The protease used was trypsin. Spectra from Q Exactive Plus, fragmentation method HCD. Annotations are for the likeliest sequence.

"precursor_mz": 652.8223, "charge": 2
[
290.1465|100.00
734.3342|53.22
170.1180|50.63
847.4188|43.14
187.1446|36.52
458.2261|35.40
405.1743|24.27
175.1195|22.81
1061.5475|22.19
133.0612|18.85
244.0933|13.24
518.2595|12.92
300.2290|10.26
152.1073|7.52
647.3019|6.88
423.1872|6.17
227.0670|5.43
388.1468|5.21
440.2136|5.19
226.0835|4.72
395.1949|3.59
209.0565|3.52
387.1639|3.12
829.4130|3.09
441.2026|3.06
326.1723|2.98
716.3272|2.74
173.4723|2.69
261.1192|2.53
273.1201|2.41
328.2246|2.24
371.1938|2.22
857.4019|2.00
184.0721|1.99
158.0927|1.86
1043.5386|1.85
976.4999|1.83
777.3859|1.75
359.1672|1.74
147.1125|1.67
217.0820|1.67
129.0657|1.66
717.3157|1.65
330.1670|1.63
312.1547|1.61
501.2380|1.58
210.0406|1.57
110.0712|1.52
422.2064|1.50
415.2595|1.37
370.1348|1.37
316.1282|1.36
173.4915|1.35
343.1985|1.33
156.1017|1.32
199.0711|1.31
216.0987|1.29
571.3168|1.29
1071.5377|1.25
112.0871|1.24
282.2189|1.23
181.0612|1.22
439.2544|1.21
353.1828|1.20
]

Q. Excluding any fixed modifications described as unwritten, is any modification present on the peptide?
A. Yes, hydroxyisobutyrylation on K3.

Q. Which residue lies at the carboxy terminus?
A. Arginine (R)

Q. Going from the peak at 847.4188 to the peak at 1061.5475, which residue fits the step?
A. The distance between the peaks is 214.1287, which fits the residue mass of lysine (K) with hydroxyisobutyrylation, 214.1317.

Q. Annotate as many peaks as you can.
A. immonium R-NH3 = 112.0871, y1-NH3 = 158.0927, y1 = 175.1195, internal-SE-H2O = 199.0711, a2 = 216.0987, internal-SE = 217.0820, b2-H2O = 226.0835, b2-NH3 = 227.0670, b2 = 244.0933, y2-NH3 = 273.1201, y2 = 290.1465, internal-K[hydroxyisobutyryl]L-CO = 300.2290, internal-LSE-H2O = 312.1547, internal-K[hydroxyisobutyryl]L = 328.2246, internal-LSE = 330.1670, internal-QK[hydroxyisobutyryl] = 343.1985, y3-H2O = 387.1639, y3-NH3 = 388.1468, y3 = 405.1743, internal-K[hydroxyisobutyryl]LS = 415.2595, b3-H2O = 440.2136, b3-NH3 = 441.2026, b3 = 458.2261, y4 = 518.2595, y5 = 647.3019, y6-H2O = 716.3272, y6 = 734.3342, y7-H2O = 829.4130, y7 = 847.4188, y8-H2O = 1043.5386, y8 = 1061.5475

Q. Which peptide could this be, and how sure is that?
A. DQK[hydroxyisobutyryl]LSELDDR (confidence 0.90)